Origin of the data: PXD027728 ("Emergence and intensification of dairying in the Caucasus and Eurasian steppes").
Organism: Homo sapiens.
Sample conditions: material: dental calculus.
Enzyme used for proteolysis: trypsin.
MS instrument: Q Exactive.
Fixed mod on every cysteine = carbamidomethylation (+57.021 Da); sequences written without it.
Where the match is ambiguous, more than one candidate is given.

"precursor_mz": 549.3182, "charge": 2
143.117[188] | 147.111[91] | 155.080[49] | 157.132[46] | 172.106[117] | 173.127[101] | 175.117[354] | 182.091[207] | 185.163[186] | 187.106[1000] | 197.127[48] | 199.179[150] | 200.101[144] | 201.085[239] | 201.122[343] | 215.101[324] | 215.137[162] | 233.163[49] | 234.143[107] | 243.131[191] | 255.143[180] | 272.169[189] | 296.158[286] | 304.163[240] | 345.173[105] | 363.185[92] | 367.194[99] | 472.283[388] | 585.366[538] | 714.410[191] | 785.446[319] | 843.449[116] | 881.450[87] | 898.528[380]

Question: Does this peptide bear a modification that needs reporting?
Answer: Yes, the following: deamidation on Q5.

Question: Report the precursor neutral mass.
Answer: Neutral mass: 1096.622 Da; formula: (m/z − 1.00728) × 2.

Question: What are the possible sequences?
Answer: QALAQ(deam)ISLPR (confidence 0.99)

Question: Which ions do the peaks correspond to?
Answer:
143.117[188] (?) | 147.111[91] (?) | 155.080[49] (?) | 157.132[46] (?) | 172.106[117] (a2) | 173.127[101] (internal IS-CO) | 175.117[354] (y1) | 182.091[207] (b2-H2O) | 185.163[186] (?) | 187.106[1000] (?) | 197.127[48] (?) | 199.179[150] (?) | 200.101[144] (b2) | 201.085[239] (internal AQ(deam)) | 201.122[343] (internal IS) | 215.101[324] (?) | 215.137[162] (internal Q(deam)I-CO) | 233.163[49] (?) | 234.143[107] (?) | 243.131[191] (internal Q(deam)I) | 255.143[180] (y2-NH3) | 272.169[189] (y2) | 296.158[286] (b3-NH3) | 304.163[240] (?) | 345.173[105] (?) | 363.185[92] (?) | 367.194[99] (b4-NH3) | 472.283[388] (y4) | 585.366[538] (y5) | 714.410[191] (y6) | 785.446[319] (y7) | 843.449[116] (?) | 881.450[87] (?) | 898.528[380] (y8)

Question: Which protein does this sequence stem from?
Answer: Myeloperoxidase (MPO, P05164), residues 692 to 701.

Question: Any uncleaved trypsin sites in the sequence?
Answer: Zero missed sites.

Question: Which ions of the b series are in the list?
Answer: b2.